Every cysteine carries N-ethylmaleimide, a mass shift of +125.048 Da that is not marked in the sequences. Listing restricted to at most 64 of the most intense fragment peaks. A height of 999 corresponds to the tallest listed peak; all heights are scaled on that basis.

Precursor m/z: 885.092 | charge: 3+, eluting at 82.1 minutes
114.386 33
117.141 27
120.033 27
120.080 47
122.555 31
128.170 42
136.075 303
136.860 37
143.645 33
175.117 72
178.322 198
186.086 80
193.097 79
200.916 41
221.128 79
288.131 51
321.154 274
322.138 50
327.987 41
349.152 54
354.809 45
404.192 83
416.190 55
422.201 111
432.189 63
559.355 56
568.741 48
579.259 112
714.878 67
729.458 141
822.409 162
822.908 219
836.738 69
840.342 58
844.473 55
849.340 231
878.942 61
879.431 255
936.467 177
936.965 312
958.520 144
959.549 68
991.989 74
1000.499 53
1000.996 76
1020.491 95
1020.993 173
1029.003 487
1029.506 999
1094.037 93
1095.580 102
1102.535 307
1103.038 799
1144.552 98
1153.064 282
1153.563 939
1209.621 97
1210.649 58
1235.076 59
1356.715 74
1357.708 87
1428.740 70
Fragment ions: 120.08 immonium F, 136.08 immonium Y, 175.12 y1, 186.09 b3, 321.15 a4, 322.14 internal GYT, 349.15 b4, 432.19 b5-18, 559.36 y5, 579.26 b6-18, 729.46 y7, 822.41 y15(2+), 822.91 y15(2+) 13C, 844.47 y8, 878.94 y16(2+), 879.43 parent-17(3+), 936.47 y17(2+), 936.97 y17(2+) 13C, 958.52 y9, 991.99 y18-17(2+), 1000.50 y18(2+), 1001.00 y18(2+) 13C, 1020.49 y19-17(2+), 1020.99 y19-17(2+) 13C, 1029.00 y19(2+), 1029.51 y19(2+) 13C, 1094.04 y20-17(2+), 1095.58 y10, 1102.54 y20(2+), 1144.55 y21-17(2+), 1153.06 y21(2+), 1209.62 y11, 1356.72 y12, 1357.71 y12 13C
Plausible peptides: {"GAGYTFGQDISEAFNHNN[+0.9840]GLTLVAR": "98%"}
PTMs: deamidation on N18
Calculated monoisotopic mass: 2652.2568 Da
Neutral mass: 2652.254 Da
Order taken from the database: G1-G3, S11-A13, G19-L20, T21-A24

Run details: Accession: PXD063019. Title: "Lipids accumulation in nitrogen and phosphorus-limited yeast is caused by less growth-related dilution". The study's record names Yarrowia lipolytica and Rhodotorula toruloides. Sample details: strain: IFO0880; material: cells; method: label-free data-dependent acquisition, Orbitrap Fusion Lumos. Protein digestion was performed with trypsin. MS2 fragmentation method: HCD.